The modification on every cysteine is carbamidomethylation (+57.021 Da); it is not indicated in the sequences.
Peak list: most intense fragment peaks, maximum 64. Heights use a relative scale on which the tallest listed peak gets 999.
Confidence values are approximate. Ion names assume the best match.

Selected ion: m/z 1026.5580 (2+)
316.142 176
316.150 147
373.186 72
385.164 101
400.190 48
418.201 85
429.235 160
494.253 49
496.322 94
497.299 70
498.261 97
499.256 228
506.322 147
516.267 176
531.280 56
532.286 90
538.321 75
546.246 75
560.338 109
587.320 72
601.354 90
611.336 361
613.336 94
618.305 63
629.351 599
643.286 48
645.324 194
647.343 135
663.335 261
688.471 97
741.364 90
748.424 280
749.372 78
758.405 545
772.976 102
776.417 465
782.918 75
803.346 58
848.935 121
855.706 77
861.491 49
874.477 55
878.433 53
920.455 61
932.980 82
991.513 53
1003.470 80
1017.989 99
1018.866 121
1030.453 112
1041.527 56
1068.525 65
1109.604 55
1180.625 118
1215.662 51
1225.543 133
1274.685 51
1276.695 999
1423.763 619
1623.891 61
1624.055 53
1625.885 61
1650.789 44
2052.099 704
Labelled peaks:
1276.695  y12
1423.763  y13 +F
1623.891  y15 +SL
316.150  b3 +TDV
429.235  b4 +L
516.267  b5 +S
629.351  b6 +L
776.417  b7 +F
498.261  b5-H2O
611.336  b6-H2O
758.405  b7-H2O
601.354  a6
748.424  a7
2052.099  p
Peptide call: TDVLSLFPATFVTATMIPK
Estimated probability: 0.90
Other possibilities: none close
PTMs: none
Monoisotopic mass: 2051.1013 Da
Matched intensity: 54%
Bond coverage: 5 of 18
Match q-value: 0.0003
Neutral mass: 2051.101 Da

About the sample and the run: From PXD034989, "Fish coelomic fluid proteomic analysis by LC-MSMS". Proteins were proteolysed with trypsin. What were the spectra measured on? timsTOF Pro.